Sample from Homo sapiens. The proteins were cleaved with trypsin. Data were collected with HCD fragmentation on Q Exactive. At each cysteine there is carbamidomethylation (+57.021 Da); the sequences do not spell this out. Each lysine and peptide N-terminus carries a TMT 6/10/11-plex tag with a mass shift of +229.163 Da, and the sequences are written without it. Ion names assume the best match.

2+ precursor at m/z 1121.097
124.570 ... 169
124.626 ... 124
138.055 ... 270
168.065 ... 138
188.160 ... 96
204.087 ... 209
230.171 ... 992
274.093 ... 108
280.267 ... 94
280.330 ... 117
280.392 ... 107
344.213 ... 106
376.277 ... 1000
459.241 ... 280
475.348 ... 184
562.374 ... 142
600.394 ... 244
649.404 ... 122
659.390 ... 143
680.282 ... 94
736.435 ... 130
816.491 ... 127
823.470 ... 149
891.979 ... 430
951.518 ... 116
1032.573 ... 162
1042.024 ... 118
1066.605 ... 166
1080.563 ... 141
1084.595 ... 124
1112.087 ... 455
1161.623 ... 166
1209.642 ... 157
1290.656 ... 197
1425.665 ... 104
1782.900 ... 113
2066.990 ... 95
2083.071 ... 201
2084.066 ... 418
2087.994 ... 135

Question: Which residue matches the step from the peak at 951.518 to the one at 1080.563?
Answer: Peak-to-peak difference 129.045; matches glutamate (E), residue mass 129.043.

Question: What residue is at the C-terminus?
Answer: Residue: lysine (K).

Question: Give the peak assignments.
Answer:
| m/z | ion |
|---|---|
| 376.28 | y_1 |
| 475.35 | y_2 |
| 562.37 | y_3 |
| 649.40 | y_4 |
| 736.44 | y_5 |
| 823.47 | y_6 |
| 951.52 | y_7 |
| 1080.56 | y_8 |
| 1425.67 | y_11 |
| 891.98 | y_12 2+ |
| 344.21 | b_1 |
| 459.24 | b_2 |
| 816.49 | b_3 |
| 1032.57 | b_5 |
| 1161.62 | b_6 |
| 1290.66 | b_7 |
| 1112.09 | p-H2O 2+ |
| 230.17 | whole tag |

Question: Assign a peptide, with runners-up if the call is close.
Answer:
1. NDKSEEEQSSSSVK [0.99]